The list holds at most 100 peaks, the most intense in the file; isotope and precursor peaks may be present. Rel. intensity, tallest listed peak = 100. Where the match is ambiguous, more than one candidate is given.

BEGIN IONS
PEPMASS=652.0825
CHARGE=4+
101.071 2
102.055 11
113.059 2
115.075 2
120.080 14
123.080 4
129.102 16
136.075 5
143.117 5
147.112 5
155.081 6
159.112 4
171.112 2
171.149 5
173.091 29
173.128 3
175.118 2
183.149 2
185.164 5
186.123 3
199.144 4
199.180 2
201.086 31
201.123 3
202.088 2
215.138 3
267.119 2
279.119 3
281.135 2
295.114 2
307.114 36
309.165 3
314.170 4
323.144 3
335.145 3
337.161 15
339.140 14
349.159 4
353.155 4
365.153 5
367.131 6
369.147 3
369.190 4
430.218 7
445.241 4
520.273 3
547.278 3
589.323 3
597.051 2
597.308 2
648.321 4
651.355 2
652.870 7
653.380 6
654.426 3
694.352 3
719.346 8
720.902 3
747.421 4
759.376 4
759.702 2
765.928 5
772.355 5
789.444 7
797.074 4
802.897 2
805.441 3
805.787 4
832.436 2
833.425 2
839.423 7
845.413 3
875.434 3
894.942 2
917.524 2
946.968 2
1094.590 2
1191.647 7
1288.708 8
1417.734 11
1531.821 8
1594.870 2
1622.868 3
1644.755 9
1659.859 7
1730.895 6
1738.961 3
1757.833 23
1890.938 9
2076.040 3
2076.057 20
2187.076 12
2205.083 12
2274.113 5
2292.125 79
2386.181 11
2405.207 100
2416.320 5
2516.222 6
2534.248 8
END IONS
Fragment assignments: 2405.21 -> y21 | 2292.13 -> y20 | 201.09 -> b2 | 173.09 -> a2 | 2076.06 -> y18 | 129.10 -> y1-H2O | 2187.08 -> y19-H2O | 2205.08 -> y19 | 102.06 -> imm(E) | 1417.73 -> y12 | 1890.94 -> y16 | 1288.71 -> y11 | 2534.25 -> y22 | 789.44 -> y7 | 1659.86 -> y14 | 2516.22 -> y22-H2O | 1730.90 -> y15 | 765.93 -> y13^2 | 2274.11 -> y20-H2O | 147.11 -> y1 | 314.17 -> b3 | 186.12 -> internal GK | 201.12 -> internal LS | 173.13 -> internal LS-CO | 845.41 -> y22^3 | 589.32 -> y5 | 917.52 -> y8 | 202.09 -> b2 isotope
ID: AELSEGKC(cam)AELEEELKTVTNNLK
Confidence in the match: 99%
Mods: carbamidomethylation on C8
Elemental formula: C109H185N29O42S
Precursor mass error: +2.2 ppm
Backbone bonds with an ion: 15 of 22
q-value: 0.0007
Observed mass: 2604.301 Da
Order not fixed by the main ion series: G6-K7, E13-L15, T17-V18, T19-L22

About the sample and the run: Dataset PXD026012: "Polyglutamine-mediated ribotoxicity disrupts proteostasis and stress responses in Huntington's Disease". Organisms in this study: Homo sapiens and Mus musculus. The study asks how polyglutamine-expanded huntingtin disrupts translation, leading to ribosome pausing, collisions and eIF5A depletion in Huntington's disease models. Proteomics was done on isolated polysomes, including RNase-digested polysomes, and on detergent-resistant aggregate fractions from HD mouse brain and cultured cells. The sample: method: HCD, Orbitrap MS/MS peak list (MaxQuant). The proteins underwent trypsin digestion. Fragment m/z values are singly charged equivalents where a charge could be assigned, and as recorded otherwise.